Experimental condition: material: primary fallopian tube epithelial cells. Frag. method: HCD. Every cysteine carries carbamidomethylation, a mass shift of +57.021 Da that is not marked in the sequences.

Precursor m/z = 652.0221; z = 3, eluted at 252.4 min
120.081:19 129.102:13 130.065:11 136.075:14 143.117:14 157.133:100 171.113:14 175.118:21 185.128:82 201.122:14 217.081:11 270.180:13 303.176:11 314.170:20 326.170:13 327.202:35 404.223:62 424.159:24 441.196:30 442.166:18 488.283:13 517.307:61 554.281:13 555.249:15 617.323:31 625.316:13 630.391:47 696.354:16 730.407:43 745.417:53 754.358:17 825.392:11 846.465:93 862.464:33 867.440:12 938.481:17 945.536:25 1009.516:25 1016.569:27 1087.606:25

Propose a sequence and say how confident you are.
AIEPLDDIAAVTDILTQR (99%)

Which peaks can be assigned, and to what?
143.117 int. AV-28 | 157.133 a2 | 171.113 int. AV | 175.118 y1 | 185.128 b2 | 201.122 int. VT | 217.081 int. TD | 303.176 y2 | 314.170 b3 | 326.170 int. PLD | 404.223 y3 | 441.196 int. PLDD | 517.307 y4 | 554.281 int. PLDDI | 625.316 int. PLDDIA | 630.391 y5 | 745.417 y6 | 754.358 b7 | 846.465 y7 | 867.440 b8 | 938.481 b9 | 945.536 y8 | 1009.516 b10 | 1016.569 y9 | 1087.606 y10

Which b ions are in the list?
b2, b3, b7, b8, b9 and b10.

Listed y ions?
y1, y2, y3, y4, y5, y6, y7, y8, y9 and y10.

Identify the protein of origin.
Rhotekin (RTKN, Q9BST9), residues 454 to 471.